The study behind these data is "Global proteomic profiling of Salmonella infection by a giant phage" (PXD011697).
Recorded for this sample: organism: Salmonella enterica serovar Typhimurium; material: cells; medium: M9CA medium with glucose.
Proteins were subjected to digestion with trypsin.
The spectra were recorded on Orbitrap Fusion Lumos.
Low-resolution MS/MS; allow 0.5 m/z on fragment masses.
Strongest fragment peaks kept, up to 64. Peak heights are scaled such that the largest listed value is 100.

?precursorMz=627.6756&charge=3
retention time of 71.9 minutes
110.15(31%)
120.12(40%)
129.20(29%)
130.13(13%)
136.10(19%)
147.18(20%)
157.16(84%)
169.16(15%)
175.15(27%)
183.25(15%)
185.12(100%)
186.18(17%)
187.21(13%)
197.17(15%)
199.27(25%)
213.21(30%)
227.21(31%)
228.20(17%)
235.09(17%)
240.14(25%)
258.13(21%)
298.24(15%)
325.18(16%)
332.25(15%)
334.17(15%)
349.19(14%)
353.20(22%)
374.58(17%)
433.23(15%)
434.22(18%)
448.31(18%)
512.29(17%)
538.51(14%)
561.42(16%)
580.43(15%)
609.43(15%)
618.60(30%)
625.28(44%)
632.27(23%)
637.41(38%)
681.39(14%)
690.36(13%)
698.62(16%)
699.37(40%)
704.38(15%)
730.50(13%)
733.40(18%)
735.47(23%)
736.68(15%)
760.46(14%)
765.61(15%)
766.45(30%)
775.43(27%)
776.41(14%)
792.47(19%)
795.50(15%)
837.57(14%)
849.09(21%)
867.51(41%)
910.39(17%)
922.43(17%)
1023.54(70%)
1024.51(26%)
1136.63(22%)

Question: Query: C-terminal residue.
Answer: K, lysine.

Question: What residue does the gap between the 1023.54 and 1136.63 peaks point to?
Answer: The observed gap, 113.09, agrees with the residue mass of leucine or isoleucine (L/I), 113.08.

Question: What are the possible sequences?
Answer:
1. ALLNSM[+15.9949]VIGVTEGFTK[+57.0215]K - 0.90

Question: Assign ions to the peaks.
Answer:
147.18	y1
332.25	y2
433.23	y3
580.43	y4
637.41	y5
766.45	y6
867.51	y7
434.22	y7²⁺
1023.54	y9
512.29	y9²⁺
1136.63	y10
618.60	y11²⁺
735.47	y13²⁺
792.47	y14²⁺
849.09	y15²⁺
185.12	b2
298.24	b3
775.43	b15²⁺
157.16	a2
120.12	immonium F
1024.51	y9 M+1

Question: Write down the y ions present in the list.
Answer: y1, y2, y3, y4, y5, y6, y7, y9, y10, y11, y13, y14 and y15.

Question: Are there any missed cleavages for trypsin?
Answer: Zero missed sites.

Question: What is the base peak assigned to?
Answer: Identity of m/z 185.12: b2 - the first 2 residues (AL), charge 1+.